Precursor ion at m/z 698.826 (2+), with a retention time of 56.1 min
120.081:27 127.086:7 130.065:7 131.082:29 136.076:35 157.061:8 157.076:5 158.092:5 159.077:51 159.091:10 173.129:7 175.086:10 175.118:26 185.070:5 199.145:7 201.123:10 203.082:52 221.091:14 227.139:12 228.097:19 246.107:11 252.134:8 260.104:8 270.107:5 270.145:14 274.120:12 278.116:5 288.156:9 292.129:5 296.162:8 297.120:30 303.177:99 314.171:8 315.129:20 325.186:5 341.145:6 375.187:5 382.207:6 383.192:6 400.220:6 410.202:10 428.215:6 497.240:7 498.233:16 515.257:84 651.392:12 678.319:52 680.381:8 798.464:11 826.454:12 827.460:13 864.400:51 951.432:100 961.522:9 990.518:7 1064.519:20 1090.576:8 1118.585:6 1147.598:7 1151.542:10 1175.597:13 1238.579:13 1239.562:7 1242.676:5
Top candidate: SASSLSWYPDGAR
How sure: 99%
Mods: none; Chemical formula: C61H89N17O21; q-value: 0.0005; Protein match: Dynein intermediate chain 2 (PTSG_03733, F2U6F2); Position in protein: 163-175; Neutral mass: 1395.637 Da; Residues whose order the peaks leave open: S1-A2, P9-D10, G11-A12
Assigned peaks:
  175.118 y1
  303.177 y3
  515.257 y5
  678.319 y6
  864.400 y7
  951.432 y8
  1064.519 y9
  1151.542 y10
  1238.579 y11
  159.077 b2
  246.107 b3
  158.092 y1-17
  497.240 y5-18
  498.233 y5-17
  228.097 b3-18
  315.129 b4-18
  428.215 b5-18
  131.082 a2
  173.129 internal SL-28
  201.123 internal SL
  270.107 internal PDG
  270.145 internal SSL-18
  274.120 internal SW
  288.156 internal SSL
  341.145 internal PDGA
  375.187 internal SSLS
  136.076 Y immonium
  159.091 W immonium

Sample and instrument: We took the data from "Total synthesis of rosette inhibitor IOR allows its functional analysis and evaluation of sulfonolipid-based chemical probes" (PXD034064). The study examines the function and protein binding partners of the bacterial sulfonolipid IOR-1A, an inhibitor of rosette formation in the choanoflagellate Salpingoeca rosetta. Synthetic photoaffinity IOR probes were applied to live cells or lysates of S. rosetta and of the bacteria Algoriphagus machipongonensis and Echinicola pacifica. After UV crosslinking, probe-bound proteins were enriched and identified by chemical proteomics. Photoaffinity probe (7.5 µM) labelling with UV crosslinking, then click chemistry to biotin-TAMRA. Streptavidin enrichment with on-bead trypsin/Lys-C digestion, or in-gel digestion. Nano-LC on a 50 cm C18 column, DDA on Q Exactive Plus/HF. The proteins underwent trypsin digestion.